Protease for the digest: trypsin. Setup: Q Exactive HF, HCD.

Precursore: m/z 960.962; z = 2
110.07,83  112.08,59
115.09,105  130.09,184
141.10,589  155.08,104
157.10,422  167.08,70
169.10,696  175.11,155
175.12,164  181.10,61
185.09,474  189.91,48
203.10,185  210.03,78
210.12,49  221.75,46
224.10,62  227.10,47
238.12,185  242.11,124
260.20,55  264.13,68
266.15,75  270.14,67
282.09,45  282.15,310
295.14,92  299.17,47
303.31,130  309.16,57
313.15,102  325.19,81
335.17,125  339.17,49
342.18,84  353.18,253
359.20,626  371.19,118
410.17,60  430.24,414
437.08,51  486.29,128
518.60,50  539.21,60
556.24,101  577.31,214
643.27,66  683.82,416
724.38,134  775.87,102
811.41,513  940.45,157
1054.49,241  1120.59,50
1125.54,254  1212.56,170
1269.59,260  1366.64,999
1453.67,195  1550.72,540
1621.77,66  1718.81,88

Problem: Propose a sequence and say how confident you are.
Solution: TTPAPSPGSANESFFAPSR
ID confidence: 99%
Other possibilities: -

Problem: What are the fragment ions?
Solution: y1 = 175.12, y3 = 359.20, y4 = 430.24, y5 = 577.31, y6 = 724.38, y7 = 811.41, y8 = 940.45, y9 = 1054.49, y10 = 1125.54, y11 = 1212.56, y12 = 1269.59, y13 = 1366.64, y13(2+) = 683.82, y14 = 1453.67, y15 = 1550.72, y15(2+) = 775.87, y16 = 1621.77, y17 = 1718.81, b2 = 203.10, b4 = 371.19, y3-17 = 342.18, b2-18 = 185.09, b3-18 = 282.15, b4-18 = 353.18, a2 = 175.11, int PA-28 = 141.10, int PG = 155.08, int PA = 169.10, int SPG-18 = 224.10, int SPG = 242.11, int PAP = 266.15, int TPA = 270.14, int PGSA = 313.15, int PSPG = 339.17, int PGSANE = 556.24

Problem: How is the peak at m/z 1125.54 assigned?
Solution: m/z: 1125.54 | Ion: y10 | Description: the last 10 residues (ANESFFAPSR), charge 1+